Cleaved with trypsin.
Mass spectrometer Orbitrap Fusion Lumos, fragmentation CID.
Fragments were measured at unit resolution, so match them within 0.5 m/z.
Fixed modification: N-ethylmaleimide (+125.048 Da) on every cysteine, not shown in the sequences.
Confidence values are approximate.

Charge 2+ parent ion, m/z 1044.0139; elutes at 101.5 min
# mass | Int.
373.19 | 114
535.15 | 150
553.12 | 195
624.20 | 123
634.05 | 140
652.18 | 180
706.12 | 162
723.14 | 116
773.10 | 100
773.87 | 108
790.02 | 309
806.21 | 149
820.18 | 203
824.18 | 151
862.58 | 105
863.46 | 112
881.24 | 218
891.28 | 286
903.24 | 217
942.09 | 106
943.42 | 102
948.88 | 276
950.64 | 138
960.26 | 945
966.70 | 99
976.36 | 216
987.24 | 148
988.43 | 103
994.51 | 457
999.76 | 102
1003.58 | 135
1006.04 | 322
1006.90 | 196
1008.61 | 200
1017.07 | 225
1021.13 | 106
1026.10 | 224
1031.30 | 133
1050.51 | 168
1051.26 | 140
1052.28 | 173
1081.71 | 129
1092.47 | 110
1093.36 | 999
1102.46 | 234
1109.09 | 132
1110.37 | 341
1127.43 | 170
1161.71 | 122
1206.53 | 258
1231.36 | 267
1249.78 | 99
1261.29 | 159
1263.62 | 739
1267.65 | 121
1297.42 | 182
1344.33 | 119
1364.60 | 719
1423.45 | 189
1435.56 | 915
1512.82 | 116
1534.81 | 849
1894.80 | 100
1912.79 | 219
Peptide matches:
1. NTGILDELEAAGIQDGDTVR [highly likely, 90%]
PTMs: none
Elemental formula: C86H143N25O35
Monoisotopic mass: 2086.0178 Da
Intensity explained: 22%
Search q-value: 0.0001
Residues the ladder does not order: N1-E7, Q14-V19
Annotation:
y7-17 773.10
y7 790.02
y8 903.24
y9 960.26
y10 1031.30
y11 1102.46
b11-17 1110.37
b11 1127.43
y12 1231.36
b13 1297.42
y13 1344.33
b19-18 1894.80
b19 1912.79